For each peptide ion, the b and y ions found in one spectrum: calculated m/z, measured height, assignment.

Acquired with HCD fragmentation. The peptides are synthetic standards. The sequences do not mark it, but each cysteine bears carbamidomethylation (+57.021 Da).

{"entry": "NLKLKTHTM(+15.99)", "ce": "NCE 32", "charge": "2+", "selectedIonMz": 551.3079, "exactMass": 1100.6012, "ions": [[166.053, 74, "y1"], [228.134, 28, "b2"], [267.101, 45, "y2"], [356.229, 10, "b3"], [404.160, 18, "y3"], [418.261, 8, "b7^2"], [437.744, 72, "y7^2"], [468.785, 17, "b8^2"], [469.313, 23, "b4"], [494.286, 23, "y8^2"], [505.208, 23, "y4"], [633.302, 50, "y5"], [746.387, 100, "y6"], [835.515, 13, "b7"], [874.482, 64, "y7"]]}

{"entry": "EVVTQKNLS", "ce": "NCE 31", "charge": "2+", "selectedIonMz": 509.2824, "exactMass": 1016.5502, "ions": [[106.050, 22, "y1"], [219.134, 15, "y2"], [229.118, 100, "b2"], [295.169, 2, "y5^2"], [328.187, 12, "b3"], [333.177, 3, "y3"], [345.693, 15, "y6^2"], [395.227, 5, "y7^2"], [400.219, 1, "b7^2"], [429.234, 3, "b4"], [461.272, 62, "y4"], [589.330, 39, "y5"], [685.388, 13, "b6"], [690.378, 90, "y6"], [789.446, 62, "y7"], [799.431, 25, "b7"], [888.515, 1, "y8"], [912.515, 4, "b8"]]}

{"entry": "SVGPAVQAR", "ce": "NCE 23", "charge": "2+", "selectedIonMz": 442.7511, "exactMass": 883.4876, "ions": [[175.119, 1, "y1"], [187.108, 24, "b2"], [244.129, 7, "b3"], [246.156, 2, "y2"], [272.664, 1, "y5^2"], [321.190, 30, "y6^2"], [349.701, 100, "y7^2"], [374.215, 10, "y3"], [399.235, 3, "y8^2"], [412.219, 1, "b5"], [473.283, 9, "y4"], [511.287, 1, "b6"], [544.320, 10, "y5"], [639.346, 1, "b7"], [641.373, 13, "y6"], [698.394, 77, "y7"], [710.383, 1, "b8"]]}

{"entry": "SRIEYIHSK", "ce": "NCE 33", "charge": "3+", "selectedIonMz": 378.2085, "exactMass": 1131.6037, "ions": [[147.113, 9, "y1"], [186.106, 10, "y3^2"], [234.145, 26, "y2"], [242.648, 3, "y4^2"], [243.637, 3, "b4^2"], [244.140, 42, "b2"], [324.179, 1, "y5^2"], [357.224, 23, "b3"], [371.204, 40, "y3"], [450.240, 2, "b7^2"], [484.288, 10, "y4"], [486.267, 100, "b4"], [493.756, 2, "b8^2"], [523.293, 1, "y8^2"], [647.351, 4, "y5"], [649.330, 41, "b5"], [762.414, 11, "b6"], [776.394, 1, "y6"]]}

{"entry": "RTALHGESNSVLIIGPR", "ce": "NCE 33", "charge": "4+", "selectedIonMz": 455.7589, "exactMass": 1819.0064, "ions": [[175.119, 21, "y1"], [272.172, 8, "y2"], [290.172, 3, "b5^2"], [318.682, 5, "b6^2"], [329.193, 52, "y3"], [383.204, 22, "b7^2"], [426.720, 18, "b8^2"], [442.277, 100, "y4"], [483.741, 41, "b9^2"], [527.257, 92, "b10^2"], [549.306, 2, "b16^3"], [555.361, 48, "y5"], [576.791, 12, "b11^2"], [579.336, 18, "b5"], [633.333, 2, "b12^2"], [668.445, 42, "y6"], [765.400, 7, "b7"]]}

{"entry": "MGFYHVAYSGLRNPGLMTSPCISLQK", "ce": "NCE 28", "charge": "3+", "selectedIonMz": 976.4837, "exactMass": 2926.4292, "ions": [[147.113, 14, "y1"], [189.069, 4, "b2"], [275.171, 19, "y2"], [336.138, 22, "b3"], [388.255, 9, "y3"], [475.287, 20, "y4"], [636.260, 43, "b5"], [716.370, 6, "y13^2"], [735.328, 57, "b6"], [748.859, 15, "b13^2"], [806.365, 19, "b7"], [825.896, 7, "b15^2"], [845.455, 26, "y7"], [851.442, 7, "y15^2"], [882.438, 24, "b16^2"], [932.487, 13, "y8"], [936.495, 10, "y17^2"], [947.958, 16, "b17^2"], [980.011, 20, "y18^2"], [998.482, 11, "b18^2"], [1041.998, 19, "b19^2"], [1056.461, 5, "b9"], [1061.543, 37, "y19^2"], [1097.061, 100, "y20^2"], [1146.596, 46, "y21^2"], [1164.575, 11, "y10"], [1170.540, 7, "b21^2"], [1215.125, 33, "y22^2"], [1270.598, 7, "b23^2"], [1296.657, 6, "y23^2"], [1327.140, 7, "b24^2"]]}

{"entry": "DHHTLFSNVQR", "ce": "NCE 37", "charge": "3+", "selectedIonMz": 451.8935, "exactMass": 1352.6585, "ions": [[175.119, 52, "y1"], [195.580, 6, "b3^2"], [201.627, 1, "y3^2"], [246.104, 13, "b4^2"], [253.093, 45, "b2"], [302.646, 4, "b5^2"], [303.178, 47, "y2"], [376.180, 9, "b6^2"], [390.152, 61, "b3"], [402.246, 44, "y3"], [419.696, 1, "b7^2"], [491.200, 54, "b4"], [516.289, 52, "y4"], [603.321, 100, "y5"], [750.389, 37, "y6"], [838.384, 1, "b7"], [863.473, 2, "y7"], [952.427, 1, "b8"], [964.521, 1, "y8"]]}

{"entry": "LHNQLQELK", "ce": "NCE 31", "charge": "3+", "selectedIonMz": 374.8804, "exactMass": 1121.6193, "ions": [[147.113, 79, "y1"], [251.150, 100, "b2"], [260.197, 45, "y2"], [365.193, 43, "b3"], [389.239, 11, "y3"], [493.252, 55, "b4"], [517.298, 20, "y4"], [606.336, 9, "b5"]]}

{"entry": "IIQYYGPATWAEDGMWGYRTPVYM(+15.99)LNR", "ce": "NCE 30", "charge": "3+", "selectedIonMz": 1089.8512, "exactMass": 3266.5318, "ions": [[175.119, 12, "y1"], [227.175, 37, "b2"], [355.234, 100, "b3"], [518.297, 29, "b4"], [681.361, 5, "b5"], [693.353, 4, "y11^2"], [738.382, 3, "b6"], [786.393, 4, "y12^2"], [880.424, 55, "y14^2"], [908.466, 5, "y7"], [937.937, 5, "y15^2"], [1002.459, 18, "y16^2"], [1007.520, 5, "b9"], [1037.977, 28, "y17^2"], [1131.017, 27, "y18^2"], [1181.541, 20, "y19^2"], [1265.586, 55, "y21^2"], [1294.096, 90, "y22^2"], [1375.628, 51, "y23^2"], [1457.160, 30, "y24^2"], [1490.196, 5, "b25^2"]]}

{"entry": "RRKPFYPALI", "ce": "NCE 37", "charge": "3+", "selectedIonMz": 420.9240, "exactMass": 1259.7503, "ions": [[132.102, 75, "y1"], [157.108, 2, "b2^2"], [221.156, 3, "b3^2"], [245.186, 12, "y2"], [269.682, 2, "b4^2"], [313.210, 6, "b2"], [343.216, 10, "b5^2"], [424.748, 54, "b6^2"], [441.304, 3, "b3"], [473.275, 100, "b7^2"], [508.793, 98, "b8^2"], [538.357, 2, "b4"], [565.335, 13, "b9^2"], [685.426, 4, "b5"], [848.489, 9, "b6"], [945.542, 4, "b7"], [1016.579, 8, "b8"]]}

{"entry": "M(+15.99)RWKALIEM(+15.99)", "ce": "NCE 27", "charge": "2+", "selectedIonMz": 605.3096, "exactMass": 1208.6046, "ions": [[166.053, 73, "y1"], [295.096, 63, "y2"], [304.144, 6, "b2"], [401.723, 17, "b6^2"], [408.180, 28, "y3"], [458.265, 30, "b7^2"], [490.223, 5, "b3"], [521.264, 8, "y4"], [522.787, 71, "b8^2"], [531.792, 7, "y8^2"], [592.301, 6, "y5"], [618.318, 21, "b4"], [689.355, 26, "b5"], [720.396, 4, "y6"], [802.439, 55, "b6"], [906.475, 5, "y7"], [915.523, 100, "b7"], [1044.566, 34, "b8"]]}

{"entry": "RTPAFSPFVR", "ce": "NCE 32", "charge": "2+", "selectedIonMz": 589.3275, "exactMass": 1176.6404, "ions": [[175.119, 84, "y1"], [258.156, 19, "b2"], [274.187, 5, "y2"], [330.677, 4, "b6^2"], [379.203, 6, "b7^2"], [426.246, 4, "b4"], [452.737, 3, "b8^2"], [460.753, 16, "y8^2"], [502.272, 5, "b9^2"], [511.277, 4, "y9^2"], [518.309, 15, "y4"], [573.314, 12, "b5"], [605.341, 13, "y5"], [660.346, 41, "b6"], [752.409, 18, "y6"], [823.446, 15, "y7"], [904.468, 49, "b8"], [920.499, 100, "y8"], [1003.536, 34, "b9"], [1021.547, 45, "y9"]]}